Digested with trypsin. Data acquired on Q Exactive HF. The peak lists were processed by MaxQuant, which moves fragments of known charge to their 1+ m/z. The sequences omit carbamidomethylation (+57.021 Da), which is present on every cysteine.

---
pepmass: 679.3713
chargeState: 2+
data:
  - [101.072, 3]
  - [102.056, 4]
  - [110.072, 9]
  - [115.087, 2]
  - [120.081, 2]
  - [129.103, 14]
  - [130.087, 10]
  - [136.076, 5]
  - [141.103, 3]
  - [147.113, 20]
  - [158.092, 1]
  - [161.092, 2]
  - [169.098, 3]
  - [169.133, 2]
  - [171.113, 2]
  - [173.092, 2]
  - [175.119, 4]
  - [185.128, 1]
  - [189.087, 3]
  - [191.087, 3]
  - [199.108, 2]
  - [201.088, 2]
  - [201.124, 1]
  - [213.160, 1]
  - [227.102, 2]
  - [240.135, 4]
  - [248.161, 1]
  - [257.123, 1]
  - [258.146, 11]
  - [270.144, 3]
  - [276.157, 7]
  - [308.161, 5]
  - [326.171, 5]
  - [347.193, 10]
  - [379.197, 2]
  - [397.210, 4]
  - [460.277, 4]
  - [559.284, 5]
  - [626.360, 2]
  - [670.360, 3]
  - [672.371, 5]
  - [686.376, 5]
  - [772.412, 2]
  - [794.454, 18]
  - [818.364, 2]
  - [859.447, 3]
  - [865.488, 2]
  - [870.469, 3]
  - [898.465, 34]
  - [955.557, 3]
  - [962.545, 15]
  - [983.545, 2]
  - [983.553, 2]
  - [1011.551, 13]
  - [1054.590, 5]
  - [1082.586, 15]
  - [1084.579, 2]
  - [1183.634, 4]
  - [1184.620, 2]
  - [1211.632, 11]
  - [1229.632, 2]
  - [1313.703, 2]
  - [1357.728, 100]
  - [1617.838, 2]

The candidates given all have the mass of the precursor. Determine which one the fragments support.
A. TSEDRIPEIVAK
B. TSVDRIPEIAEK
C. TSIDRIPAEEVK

The answer is B. b and y ions matched to peaks: 3 for A, 13 for B and 4 for C.

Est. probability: 99%
Assignments: precursor at 1357.728; b8 at 898.465; y1 at 147.113; b10 at 1082.586; y1-H2O at 129.103; b9 at 1011.551; b11 at 1211.632; y2-H2O at 258.146; y1-NH3 at 130.087; y3 at 347.193; y2 at 276.157; b5 at 559.284; b6 at 672.371; y6 at 686.376; a10 at 1054.590; immonium E at 102.056; a11 at 1183.634; y4 at 460.277; precursor-H2O^2+ at 670.360; b2 at 189.087; a8 at 870.469; y8 at 955.557; b3-H2O at 270.144; a9 at 983.553; a2 at 161.092